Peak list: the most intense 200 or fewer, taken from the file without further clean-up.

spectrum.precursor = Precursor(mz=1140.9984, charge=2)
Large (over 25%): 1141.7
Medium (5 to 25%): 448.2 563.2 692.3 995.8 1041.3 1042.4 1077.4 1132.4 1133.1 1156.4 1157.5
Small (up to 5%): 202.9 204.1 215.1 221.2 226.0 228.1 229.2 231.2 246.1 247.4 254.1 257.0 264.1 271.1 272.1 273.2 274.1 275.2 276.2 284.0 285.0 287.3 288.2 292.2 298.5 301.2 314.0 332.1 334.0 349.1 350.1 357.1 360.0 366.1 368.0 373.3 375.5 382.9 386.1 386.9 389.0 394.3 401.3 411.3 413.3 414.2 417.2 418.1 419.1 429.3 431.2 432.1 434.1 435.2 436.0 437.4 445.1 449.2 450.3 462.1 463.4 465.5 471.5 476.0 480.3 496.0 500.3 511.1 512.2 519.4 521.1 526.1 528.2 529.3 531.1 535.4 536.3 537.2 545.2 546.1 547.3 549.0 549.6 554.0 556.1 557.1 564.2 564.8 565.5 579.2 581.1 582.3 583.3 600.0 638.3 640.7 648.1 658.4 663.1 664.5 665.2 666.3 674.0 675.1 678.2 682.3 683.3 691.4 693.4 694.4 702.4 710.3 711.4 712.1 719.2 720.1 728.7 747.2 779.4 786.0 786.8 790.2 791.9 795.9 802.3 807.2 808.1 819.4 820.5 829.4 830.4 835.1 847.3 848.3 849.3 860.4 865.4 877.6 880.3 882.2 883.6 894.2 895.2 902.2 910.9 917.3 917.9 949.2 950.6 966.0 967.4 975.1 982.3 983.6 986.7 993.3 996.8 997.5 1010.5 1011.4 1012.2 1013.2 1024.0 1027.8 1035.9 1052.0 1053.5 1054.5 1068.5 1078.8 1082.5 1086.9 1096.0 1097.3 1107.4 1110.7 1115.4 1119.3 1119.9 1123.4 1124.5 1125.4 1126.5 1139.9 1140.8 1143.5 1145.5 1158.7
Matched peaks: y3 = 448.2, b6-H2O or y5 = 692.3, y16++ = 995.8, y4 = 563.2, y17++ = 1077.4, y8 = 1041.3, y9 = 1156.4, b7 = 847.3, b6 = 710.3, y3 13C = 449.2, y4 13C = 564.2, a4 = 434.1, y7 = 894.2, b9 = 1125.4, a7 = 819.4, b4 = 462.1, a6 = 682.3, b8 = 1010.5, b2-H2O = 274.1, b8 13C = 1011.4, y7 13C = 895.2, y2-NH3 = 271.1, b3 = 349.1, b6 13C = 711.4, y6 = 807.2, b7-H2O = 829.4, a2 = 264.1, y2 = 288.2, b3-NH3 = 332.1, b4-NH3 = 445.1, b7-H2O 13C = 830.4, b9-H2O = 1107.4
Proposed sequence: KYGLTFHYDDFSDEDC[Carbamidomethyl]LR
Estimated confidence: 0.99
Mods: carbamidomethylation on C16
Elemental formula: C101H141N25O34S
Mass error: +1.3 ppm
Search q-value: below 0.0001
Precursor neutral mass: 2279.982 Da
Order taken from the database: T5-F6, D13-E14, L17-R18

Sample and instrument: Material from Bacillus subtilis subsp. subtilis NCIB 3610 = ATCC 6051 = DSM 10 was analysed. Recorded for this sample: strain: NCIB 3610; material: pellicle biofilm cells; time: 28 h. Proteolysis was carried out with trypsin. Dissociation method: HCD. Fragments were measured at unit resolution, so match them within 0.5 m/z.